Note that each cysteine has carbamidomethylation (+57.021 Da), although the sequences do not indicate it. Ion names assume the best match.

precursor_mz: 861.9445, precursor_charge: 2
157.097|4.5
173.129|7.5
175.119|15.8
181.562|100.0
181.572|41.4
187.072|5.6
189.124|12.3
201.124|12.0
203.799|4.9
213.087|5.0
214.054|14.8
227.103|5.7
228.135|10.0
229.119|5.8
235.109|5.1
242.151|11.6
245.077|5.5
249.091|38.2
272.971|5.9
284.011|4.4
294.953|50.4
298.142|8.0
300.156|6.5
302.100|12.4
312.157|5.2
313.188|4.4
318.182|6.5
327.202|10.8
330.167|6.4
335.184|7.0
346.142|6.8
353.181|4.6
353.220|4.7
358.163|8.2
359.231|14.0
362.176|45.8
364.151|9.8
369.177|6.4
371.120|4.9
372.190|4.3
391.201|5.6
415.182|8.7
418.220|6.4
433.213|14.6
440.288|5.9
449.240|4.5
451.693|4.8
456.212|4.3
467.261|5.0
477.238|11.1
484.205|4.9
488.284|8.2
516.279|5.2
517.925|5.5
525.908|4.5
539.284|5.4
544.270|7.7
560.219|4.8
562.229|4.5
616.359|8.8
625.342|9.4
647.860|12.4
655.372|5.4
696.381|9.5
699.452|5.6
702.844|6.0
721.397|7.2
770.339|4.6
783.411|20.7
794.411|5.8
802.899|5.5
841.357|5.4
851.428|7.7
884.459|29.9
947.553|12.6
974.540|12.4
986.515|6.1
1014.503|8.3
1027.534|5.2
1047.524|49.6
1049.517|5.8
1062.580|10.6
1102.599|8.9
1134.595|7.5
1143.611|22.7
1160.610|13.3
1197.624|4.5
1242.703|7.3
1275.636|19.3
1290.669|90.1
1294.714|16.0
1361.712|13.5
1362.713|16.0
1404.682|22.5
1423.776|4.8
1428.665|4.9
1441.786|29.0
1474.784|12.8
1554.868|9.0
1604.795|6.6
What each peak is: 175.12 -> y1 +R, 418.22 -> y3 +GW, 616.36 -> y5 +VV, 947.55 -> y8 +FAI, 1062.58 -> y9 +D, 1290.67 -> y11 +PM, 1361.71 -> y12 +A, 1474.78 -> y13 +L, 249.09 -> b2 +TM(+15.99), 362.18 -> b3 +L, 433.21 -> b4 +A, 1604.80 -> y14-17, 802.90 -> y14-17^2, 1362.71 -> y12+i
Candidate: TM(+15.99)LAPMDFAIVVGWR, near certain, 99%
PTMs: oxidation on M2
Formula: C79H123N19O20S2
Error: +6.5 ppm
Share of listed intensity explained: 24%
Cleavages seen: 8 of 14
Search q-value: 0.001
Protein: Fatty acid synthase subunit beta (FAS1, P07149)
Location: 1318-1332
Order taken from the database: T1-M2, P5-M6, F8-I10, G13-W14

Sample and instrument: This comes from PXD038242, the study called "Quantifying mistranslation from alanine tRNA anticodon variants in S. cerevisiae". Source species: Saccharomyces cerevisiae. The study measures how much alanine is wrongly incorporated into yeast proteins when cells express one of 57 alanine tRNAs with altered anticodons. Each strain carries a single-copy plasmid with one tRNA variant under doxycycline induction, and the proteome is analysed by LC-MS/MS to detect substitutions of the codon-specified amino acid by alanine. Digestion protease: trypsin. The peptide ions were fragmented by HCD; the mass spectrometer was Orbitrap Eclipse.